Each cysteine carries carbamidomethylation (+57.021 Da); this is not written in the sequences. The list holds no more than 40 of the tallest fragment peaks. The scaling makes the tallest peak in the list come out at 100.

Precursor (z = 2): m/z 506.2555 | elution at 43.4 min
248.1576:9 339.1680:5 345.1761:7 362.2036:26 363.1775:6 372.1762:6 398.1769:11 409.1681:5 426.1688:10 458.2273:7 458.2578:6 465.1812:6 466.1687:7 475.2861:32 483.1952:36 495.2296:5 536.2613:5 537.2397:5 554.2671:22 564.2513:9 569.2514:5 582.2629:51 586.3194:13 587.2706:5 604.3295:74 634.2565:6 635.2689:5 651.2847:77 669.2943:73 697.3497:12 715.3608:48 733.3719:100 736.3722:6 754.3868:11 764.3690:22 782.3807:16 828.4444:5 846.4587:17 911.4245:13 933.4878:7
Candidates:
#1 DYRESLTK, probability 80%
Precursor neutral mass: 1010.496 Da
Assignments:
- 248.1576: y2
- 564.2513: b4
- 651.2847: b5
- 764.3690: b6
- 634.2565: b5-NH3

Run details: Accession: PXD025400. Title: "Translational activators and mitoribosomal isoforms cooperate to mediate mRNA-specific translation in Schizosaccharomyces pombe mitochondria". Species: Schizosaccharomyces pombe 927. Sample details: material: mitochondria; extract: anti-cMyc immunoprecipitate. The enzyme used for digestion was trypsin. Instrument of acquisition: timsTOF Pro.